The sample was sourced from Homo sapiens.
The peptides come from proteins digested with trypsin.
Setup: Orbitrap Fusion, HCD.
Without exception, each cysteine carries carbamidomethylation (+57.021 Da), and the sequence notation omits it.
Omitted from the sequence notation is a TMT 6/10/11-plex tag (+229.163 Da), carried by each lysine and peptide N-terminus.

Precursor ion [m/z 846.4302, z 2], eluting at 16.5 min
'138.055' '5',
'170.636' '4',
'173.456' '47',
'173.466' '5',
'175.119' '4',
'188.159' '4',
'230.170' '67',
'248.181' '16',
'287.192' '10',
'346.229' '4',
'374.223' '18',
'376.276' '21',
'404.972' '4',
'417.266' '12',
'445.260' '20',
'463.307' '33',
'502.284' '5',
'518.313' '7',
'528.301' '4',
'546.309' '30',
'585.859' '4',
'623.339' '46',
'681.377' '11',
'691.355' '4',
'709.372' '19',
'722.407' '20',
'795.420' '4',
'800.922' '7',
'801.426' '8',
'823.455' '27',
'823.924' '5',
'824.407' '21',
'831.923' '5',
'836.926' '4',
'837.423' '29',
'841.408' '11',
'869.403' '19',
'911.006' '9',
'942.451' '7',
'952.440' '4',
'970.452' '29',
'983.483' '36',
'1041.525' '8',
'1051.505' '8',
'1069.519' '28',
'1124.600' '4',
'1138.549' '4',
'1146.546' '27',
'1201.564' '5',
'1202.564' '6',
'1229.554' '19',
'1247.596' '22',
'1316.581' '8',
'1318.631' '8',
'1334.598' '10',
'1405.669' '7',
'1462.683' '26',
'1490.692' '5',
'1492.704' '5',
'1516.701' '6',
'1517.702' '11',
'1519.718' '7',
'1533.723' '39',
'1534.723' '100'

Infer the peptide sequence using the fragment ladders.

Precursor neutral mass is 1690.846 Da (m/z 846.4302, charge state 2+).

y series from the C-terminal end, starting value H2O + H+ (19.018):
y1 376.276: +357.258 = K(+229.16)
y2 463.307: +87.031 = S
y3 623.339: +160.032 = C(+57.02)
y4 722.407: +99.068 = V
y5 823.455: +101.048 = T
y6 983.483: +160.028 = C(+57.02)
y7 1146.546: +163.063 = Y
y8 1247.596: +101.050 = T
y9 1318.631: +71.035 = A
y10 1405.669: +87.038 = S
The last y ion falls 286.18 short of MH+, which corresponds to G with the terminal +229.16

The b ions, taken from the N-terminus, build up from a proton (1.007):
b1 287.192: +286.185 = G with the terminal +229.16
b2 374.223: +87.031 = S
b3 445.260: +71.037 = A
b4 546.309: +101.049 = T
b5 709.372: +163.063 = Y
b6 869.403: +160.031 = C(+57.02)
b7 970.452: +101.049 = T
b8 1069.519: +99.067 = V
b9 1229.554: +160.035 = C(+57.02)
b10 1316.581: +87.027 = S
From the end of the b ladder to the whole peptide (MH+, less water): 357.26 = K(+229.16)

GSATYCTVCSK matches; calculated mass 1690.842 Da.

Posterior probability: 99%
Matched peaks: 230.170 (whole tag); 287.192 (b1); 346.229 (a2); 374.223 (b2); 376.276 (y1); 417.266 (a3); 445.260 (b3); 463.307 (y2); 518.313 (a4); 528.301 (b4-H2O); 546.309 (b4); 623.339 (y3); 681.377 (a5); 691.355 (b5-H2O); 709.372 (b5); 722.407 (y4); 823.455 (y5); 837.423 (prec-H2O^2); 841.408 (a6); 869.403 (b6); 942.451 (a7); 952.440 (b7-H2O); 970.452 (b7); 983.483 (y6); 1041.525 (a8); 1051.505 (b8-H2O); 1069.519 (b8); 1146.546 (y7); 1229.554 (b9); 1247.596 (y8); 1316.581 (b10); 1318.631 (y9); 1405.669 (y10)